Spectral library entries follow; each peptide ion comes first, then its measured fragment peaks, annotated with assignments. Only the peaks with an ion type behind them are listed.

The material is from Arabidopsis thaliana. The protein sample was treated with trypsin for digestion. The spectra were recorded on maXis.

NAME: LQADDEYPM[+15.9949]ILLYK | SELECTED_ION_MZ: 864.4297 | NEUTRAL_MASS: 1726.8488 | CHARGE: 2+
m/z  rel_int  Annotation
225.124  20  b2-NH3
242.149  54  b2
310.174  28  y2
313.189  37  b3
423.260  31  y3
428.211  27  b4
536.344  27  y4
543.244  31  b5
654.272  21  b6-H2O
735.335  76  y12-NH3++
855.435  22  p-H2O++
893.518  100  y7
1056.574  34  y8
1236.645  41  y10-CH4SO
1300.657  27  y10
1415.693  21  y11
1486.711  100  y12
Est. probability: 99%

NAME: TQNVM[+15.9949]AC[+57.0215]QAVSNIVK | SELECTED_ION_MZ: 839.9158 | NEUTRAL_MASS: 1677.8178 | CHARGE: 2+
m/z  rel_int  Annotation
230.114  38  b2
344.157  62  b3
415.231  29  a4
443.225  33  b4
473.309  16  y4
560.340  62  y5
590.260  25  b5
644.271  15  b6-NH3
659.407  31  y6
661.300  22  b6
725.361  34  y13++
730.446  53  y7
807.914  39  p-CH4SO++
830.909  43  p-H2O++
858.504  18  y8
1018.532  28  y9
1019.531  31  y9 isotope
1089.575  70  y10
1119.488  15  b10
1236.605  100  y11
1449.715  36  y13
Est. probability: 99%

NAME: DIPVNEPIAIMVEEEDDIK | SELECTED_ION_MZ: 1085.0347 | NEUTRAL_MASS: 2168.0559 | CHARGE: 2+
m/z  rel_int  Annotation
326.169  2  b3
440.211  7  PVNE internal
490.248  2  y4
539.277  2  b5
619.294  3  y5
651.302  2  b6-NH3
668.327  20  b6
878.457  3  b8
962.464  4  y17-NH3++
970.980  100  y17++
1076.019  2  p-H2O++
1107.499  5  y9
1193.635  2  b11
1220.565  2  y10
1291.602  2  y11
1292.604  2  y11 isotope
1501.745  16  y13
1630.797  2  y14
Est. probability: 99%